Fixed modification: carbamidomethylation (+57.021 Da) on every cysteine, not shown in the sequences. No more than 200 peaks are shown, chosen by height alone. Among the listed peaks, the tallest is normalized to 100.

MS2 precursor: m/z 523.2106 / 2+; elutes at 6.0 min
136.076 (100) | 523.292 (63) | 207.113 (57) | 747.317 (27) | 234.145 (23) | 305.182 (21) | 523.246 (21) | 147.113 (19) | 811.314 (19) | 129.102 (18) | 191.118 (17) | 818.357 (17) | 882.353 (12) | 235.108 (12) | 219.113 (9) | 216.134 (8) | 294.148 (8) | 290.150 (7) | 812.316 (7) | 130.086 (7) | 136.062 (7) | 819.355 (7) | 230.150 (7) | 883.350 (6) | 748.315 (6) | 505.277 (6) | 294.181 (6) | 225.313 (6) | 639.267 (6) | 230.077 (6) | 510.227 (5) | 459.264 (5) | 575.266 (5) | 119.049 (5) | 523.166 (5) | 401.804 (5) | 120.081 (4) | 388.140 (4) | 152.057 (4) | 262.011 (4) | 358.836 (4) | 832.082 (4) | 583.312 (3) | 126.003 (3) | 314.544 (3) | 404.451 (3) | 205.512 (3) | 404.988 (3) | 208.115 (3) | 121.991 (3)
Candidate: YAGDESEM(ox)K, probability 99%
PTMs: oxidation on M8
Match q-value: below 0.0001
Peak identities:
immonium Y	136.08
a2	207.11
y7-CH4SO	747.32
y1	147.11
y7	811.31
y1-H2O	129.10
y8-CH4SO	818.36
y8	882.35
b2	235.11
y2	294.15
y7 M+1	812.32
y1-NH3	130.09
y8-CH4SO M+1	819.36
y2-CH4SO	230.15
y8 M+1	883.35
y7-CH4SO M+1	748.32
y5	639.27
y4	510.23
y5-CH4SO	575.27
a2 M+1	208.12

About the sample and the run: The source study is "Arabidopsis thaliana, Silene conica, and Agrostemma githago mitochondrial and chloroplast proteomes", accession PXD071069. Experimental condition: organism: Arabidopsis thaliana; strain: Col-0; material: purified chloroplasts from rosette leaves; time: about 9 weeks after sowing; medium: potting mix, short day (10 h light); extract: PreOmics iST lysis, S-trap tryptic digest. Enzymatic digestion was performed using trypsin. Run on Q Exactive HF, fragmented with HCD.